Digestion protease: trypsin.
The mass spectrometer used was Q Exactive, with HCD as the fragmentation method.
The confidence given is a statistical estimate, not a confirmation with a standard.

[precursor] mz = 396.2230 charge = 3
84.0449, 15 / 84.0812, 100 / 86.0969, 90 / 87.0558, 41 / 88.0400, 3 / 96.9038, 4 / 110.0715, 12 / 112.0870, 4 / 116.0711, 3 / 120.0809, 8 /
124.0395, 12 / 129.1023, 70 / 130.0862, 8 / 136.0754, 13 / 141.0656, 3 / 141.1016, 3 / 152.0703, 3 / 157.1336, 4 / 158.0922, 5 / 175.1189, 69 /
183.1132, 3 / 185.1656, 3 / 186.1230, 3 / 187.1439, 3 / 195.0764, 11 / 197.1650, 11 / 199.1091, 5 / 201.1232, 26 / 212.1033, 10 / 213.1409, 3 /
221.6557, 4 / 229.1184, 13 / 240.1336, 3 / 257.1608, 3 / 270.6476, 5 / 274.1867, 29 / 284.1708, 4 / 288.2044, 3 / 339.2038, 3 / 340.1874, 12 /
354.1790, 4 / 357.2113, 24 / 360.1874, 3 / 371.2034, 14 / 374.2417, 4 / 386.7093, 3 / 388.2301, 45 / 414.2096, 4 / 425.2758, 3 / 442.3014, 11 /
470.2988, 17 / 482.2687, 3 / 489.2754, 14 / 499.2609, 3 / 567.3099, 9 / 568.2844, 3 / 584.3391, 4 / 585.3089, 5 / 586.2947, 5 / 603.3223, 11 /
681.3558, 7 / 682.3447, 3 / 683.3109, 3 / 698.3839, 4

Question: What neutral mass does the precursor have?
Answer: The calculation (m/z − 1.00728) × 3 returns 1185.647 Da.

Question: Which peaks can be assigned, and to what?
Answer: 175.1189 (y1); 274.1867 (y2); 388.2301 (y3); 489.2754 (y4); 603.3223 (y5); 357.2113 (b3); 470.2988 (b4); 584.3391 (b5); 698.3839 (b6); 158.0922 (y1-NH3); 257.1608 (y2-NH3); 371.2034 (y3-NH3); 585.3089 (y5-H2O); 586.2947 (y5-NH3); 339.2038 (b3-H2O); 340.1874 (b3-NH3); 567.3099 (b5-NH3); 681.3558 (b6-NH3); 442.3014 (a4); 201.1232 (int. ID-CO); 229.1184 (int. ID); 84.0812 (Imm-K-NH3); 86.0969 (Imm-L/I); 87.0558 (Imm-N); 88.0400 (Imm-D); 112.0870 (Imm-R-NH3)

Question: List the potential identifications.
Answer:
1) KIDINNTNVR | highly likely
2) KIDLNNTNVR | less likely